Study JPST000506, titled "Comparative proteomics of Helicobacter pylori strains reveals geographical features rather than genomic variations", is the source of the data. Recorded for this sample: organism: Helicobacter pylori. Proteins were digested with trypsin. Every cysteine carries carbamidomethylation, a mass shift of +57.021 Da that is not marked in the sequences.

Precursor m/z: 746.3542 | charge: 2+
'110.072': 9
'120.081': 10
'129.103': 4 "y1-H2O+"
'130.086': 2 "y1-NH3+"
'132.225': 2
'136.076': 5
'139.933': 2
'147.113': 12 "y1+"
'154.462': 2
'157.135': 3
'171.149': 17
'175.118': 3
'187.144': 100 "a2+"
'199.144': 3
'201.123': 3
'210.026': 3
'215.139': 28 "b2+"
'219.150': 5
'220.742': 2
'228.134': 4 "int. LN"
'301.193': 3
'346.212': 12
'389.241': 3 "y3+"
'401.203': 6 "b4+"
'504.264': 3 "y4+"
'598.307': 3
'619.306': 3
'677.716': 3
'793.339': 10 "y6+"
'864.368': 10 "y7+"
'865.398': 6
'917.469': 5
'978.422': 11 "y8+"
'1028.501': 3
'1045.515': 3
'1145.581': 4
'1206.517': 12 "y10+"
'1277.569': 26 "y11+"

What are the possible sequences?
1) TIADLNACEDIEK [very high, 99%]

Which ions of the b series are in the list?
b2 and b4.

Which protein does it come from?
YifB family Mg chelatase-like AAA ATPase (RGC53_02545, A0AAW8XEB4, Helicobacter pylori), residues 481 to 493 (shared; other genes: 9).

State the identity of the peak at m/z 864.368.
It is y7+ at m/z 864.368: the last 7 residues (ACEDIEK), charge 1+.

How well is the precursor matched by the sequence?
Compared with the calculated m/z (746.3534), the error amounts to +1.1 ppm.